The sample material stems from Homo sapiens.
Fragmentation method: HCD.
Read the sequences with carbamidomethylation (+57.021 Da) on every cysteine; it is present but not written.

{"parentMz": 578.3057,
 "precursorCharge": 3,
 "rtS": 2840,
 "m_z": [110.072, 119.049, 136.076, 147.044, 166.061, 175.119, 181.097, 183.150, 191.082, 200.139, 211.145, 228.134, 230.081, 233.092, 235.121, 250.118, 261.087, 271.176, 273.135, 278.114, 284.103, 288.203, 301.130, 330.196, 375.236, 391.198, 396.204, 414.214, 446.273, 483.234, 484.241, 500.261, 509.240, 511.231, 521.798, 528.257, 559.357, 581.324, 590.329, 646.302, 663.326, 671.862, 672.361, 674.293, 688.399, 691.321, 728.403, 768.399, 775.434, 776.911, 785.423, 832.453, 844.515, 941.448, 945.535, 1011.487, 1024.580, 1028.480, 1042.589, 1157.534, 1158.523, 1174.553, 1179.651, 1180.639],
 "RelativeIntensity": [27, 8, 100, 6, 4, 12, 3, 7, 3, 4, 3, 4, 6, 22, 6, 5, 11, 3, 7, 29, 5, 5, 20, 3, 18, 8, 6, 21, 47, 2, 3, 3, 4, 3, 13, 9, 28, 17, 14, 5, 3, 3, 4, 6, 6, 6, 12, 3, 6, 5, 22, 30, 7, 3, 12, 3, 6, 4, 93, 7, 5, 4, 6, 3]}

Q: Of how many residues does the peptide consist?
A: Peptide length = 15 residues.

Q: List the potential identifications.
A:
* YNLYHPLGSELASIR - firm, 99%

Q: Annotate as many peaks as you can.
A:
| m/z | ion |
|---|---|
| 110.07 | imm H |
| 136.08 | imm Y |
| 175.12 | y1+ |
| 183.15 | int PL-CO |
| 200.14 | int NL-CO |
| 211.15 | int PL |
| 228.13 | int NL |
| 235.12 | int HP |
| 250.12 | a2+ |
| 261.09 | b2-NH3+ |
| 271.18 | y2-NH3+ |
| 273.14 | int YH-CO |
| 278.11 | b2+ |
| 288.20 | y2+ |
| 301.13 | int YH |
| 375.24 | y3+ |
| 391.20 | b3+ |
| 414.21 | int LYH |
| 446.27 | y4+ |
| 484.24 | int PLGSE |
| 521.80 | y10++ |
| 528.26 | int NLYH |
| 559.36 | y5+ |
| 581.32 | y11-H2O++ |
| 590.33 | y11++ |
| 663.33 | a5+ |
| 671.86 | y12++ |
| 672.36 | y12++ M+1 |
| 674.29 | b5-NH3+ |
| 688.40 | y6+ |
| 691.32 | b5+ |
| 728.40 | y13++ |
| 775.43 | y7+ |
| 776.91 | y14-NH3++ |
| 785.42 | y14++ |
| 832.45 | y8+ |
| 941.45 | b8-NH3+ |
| 945.54 | y9+ |
| 1024.58 | y10-H2O+ |
| 1028.48 | b9-NH3+ |
| 1042.59 | y10+ |
| 1157.53 | b10-NH3+ |
| 1174.55 | b10+ |
| 1179.65 | y11+ |

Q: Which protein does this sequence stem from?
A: Plasmalemma vesicle-associated protein (PLVAP, Q9BX97), residues 255 to 269.

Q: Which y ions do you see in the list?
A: y1, y2, y3, y4, y5, y6, y7, y8, y9, y10, y11, y12, y13 and y14.